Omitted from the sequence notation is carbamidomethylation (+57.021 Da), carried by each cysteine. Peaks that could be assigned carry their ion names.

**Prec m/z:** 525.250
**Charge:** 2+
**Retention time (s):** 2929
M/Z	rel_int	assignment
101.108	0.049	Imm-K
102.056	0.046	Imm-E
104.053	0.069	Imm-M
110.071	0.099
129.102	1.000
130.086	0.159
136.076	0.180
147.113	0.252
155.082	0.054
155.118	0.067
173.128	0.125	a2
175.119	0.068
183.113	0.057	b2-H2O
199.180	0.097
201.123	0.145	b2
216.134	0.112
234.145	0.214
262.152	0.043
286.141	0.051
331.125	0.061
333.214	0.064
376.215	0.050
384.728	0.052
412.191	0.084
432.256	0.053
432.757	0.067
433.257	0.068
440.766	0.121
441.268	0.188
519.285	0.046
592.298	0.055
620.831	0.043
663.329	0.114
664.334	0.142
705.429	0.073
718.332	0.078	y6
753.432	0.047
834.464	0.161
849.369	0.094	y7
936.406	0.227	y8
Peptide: ISMNDNEKV
Confidence: 0.85
Other candidates: ISGSECATPK - 0.05
Another sequence also explains some of the peaks.
Formula: C42H72N12O17S; Monoisotopic mass: 1048.4859 Da; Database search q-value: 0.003; Source protein: Neuropeptide Y receptor type 1 (Npy1r, Q04573); Location: 374-382; Residues the ladder does not order: N4-V9

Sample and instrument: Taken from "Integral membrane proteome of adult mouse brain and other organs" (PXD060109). The sample was prepared from Mus musculus. Experimental condition: genotype: wild type; material: forebrain; extract: integral membrane fraction (carbonate-extracted); time: adult. Protease used: trypsin.